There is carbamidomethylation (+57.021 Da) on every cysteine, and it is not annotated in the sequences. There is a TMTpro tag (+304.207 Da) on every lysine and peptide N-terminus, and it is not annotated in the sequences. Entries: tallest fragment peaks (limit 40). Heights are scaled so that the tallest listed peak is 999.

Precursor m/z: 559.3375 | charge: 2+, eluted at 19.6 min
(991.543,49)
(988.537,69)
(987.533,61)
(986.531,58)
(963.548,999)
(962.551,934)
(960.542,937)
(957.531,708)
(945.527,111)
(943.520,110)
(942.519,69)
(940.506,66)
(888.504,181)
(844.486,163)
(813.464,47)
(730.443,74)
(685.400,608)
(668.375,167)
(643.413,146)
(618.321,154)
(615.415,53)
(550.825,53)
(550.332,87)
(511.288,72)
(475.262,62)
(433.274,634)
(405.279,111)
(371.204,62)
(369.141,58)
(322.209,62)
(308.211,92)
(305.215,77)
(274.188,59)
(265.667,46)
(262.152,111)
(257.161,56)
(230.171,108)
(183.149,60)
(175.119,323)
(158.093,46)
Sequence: QPISNVR (very high, 99%)
Mods: only the fixed ones; Theoretical neutral mass: 1116.6576 Da; Cleavages seen: 5 of 6; Order not shown by the fragments: P2-I3
Ion assignments: 158.093 (y1-NH3) | 175.119 (y1) | 257.161 (y2-NH3) | 274.188 (y2) | 305.215 (tag ion) | 371.204 (y3-NH3) | 405.279 (a1) | 433.274 (b1) | 475.262 (y4) | 511.288 (int. PISNV) | 550.332 (precursor-H2O++) | 550.825 (precursor-NH3++) | 615.415 (a3) | 643.413 (b3) | 668.375 (y6-NH3) | 685.400 (y6) | 730.443 (b4) | 844.486 (b5)

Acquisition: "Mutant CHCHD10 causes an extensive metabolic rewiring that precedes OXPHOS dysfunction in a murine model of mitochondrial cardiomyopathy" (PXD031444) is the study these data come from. Sample: Mus musculus. The sample: material: heart. Proteins were proteolysed with trypsin. Tandem mass spectra were obtained on Orbitrap Fusion Lumos by means of HCD fragmentation.